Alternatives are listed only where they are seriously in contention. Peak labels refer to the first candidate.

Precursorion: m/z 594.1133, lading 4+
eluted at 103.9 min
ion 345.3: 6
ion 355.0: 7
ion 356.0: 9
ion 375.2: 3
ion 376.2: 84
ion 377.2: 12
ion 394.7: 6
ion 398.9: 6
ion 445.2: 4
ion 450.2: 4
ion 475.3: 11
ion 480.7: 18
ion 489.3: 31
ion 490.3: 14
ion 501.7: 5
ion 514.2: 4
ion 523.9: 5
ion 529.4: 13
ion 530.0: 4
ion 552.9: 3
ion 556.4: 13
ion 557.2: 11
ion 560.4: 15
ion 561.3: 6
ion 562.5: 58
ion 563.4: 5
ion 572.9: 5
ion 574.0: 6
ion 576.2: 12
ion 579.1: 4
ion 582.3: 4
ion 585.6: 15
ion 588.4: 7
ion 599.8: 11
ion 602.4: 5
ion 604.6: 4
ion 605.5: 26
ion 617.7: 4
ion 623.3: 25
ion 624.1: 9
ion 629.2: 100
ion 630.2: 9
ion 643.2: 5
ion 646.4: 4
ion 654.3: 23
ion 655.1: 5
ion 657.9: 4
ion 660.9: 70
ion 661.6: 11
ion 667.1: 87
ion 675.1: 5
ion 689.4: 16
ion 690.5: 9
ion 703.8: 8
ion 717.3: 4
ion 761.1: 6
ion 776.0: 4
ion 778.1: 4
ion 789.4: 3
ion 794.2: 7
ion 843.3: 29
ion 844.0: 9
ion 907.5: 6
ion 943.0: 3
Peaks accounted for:
- 376.2: y1+
- 489.3: y2+
- 560.4: y3+
- 689.4: y4+
- 445.2: b2+
- 843.3: b11++
- 562.5: b11+++
- 907.5: b12++
- 605.5: b12+++
- 943.0: b13++
- 629.2: b13+++
- 667.1: b14+++
- 377.2: y1+ 13C
- 561.3: y3+ 13C
- 690.5: y4+ 13C
What it could be:
  SK[TMT6plex]QEALK[TMT6plex]NDLVEALK[TMT6plex]: secure, 98%
Chemical formula: C97[13C]12H188N23[15N]3O31; Calculated monoisotopic mass: 2372.4247 Da; Matched intensity: 53%; Backbone bonds with an ion: 5 of 14; Taxon: Homo sapiens; Order taken from the database: S1-K2, Q3-V11

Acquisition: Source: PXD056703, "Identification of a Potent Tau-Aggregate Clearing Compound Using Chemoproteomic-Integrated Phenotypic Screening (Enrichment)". Derived from Homo sapiens. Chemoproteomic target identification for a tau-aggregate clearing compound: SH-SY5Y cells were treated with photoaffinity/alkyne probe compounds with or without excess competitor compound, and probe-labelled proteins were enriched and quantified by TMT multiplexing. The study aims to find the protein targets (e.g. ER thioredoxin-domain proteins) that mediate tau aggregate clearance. Recorded for this sample: strain: SH-SY5Y; material: cell lysate; extract: streptavidin enrichment of probe-labelled proteins. Protease: trypsin. Recorded with CID fragmentation (instrument: Orbitrap Fusion Lumos). Fragment m/z values are accurate only to about 0.5.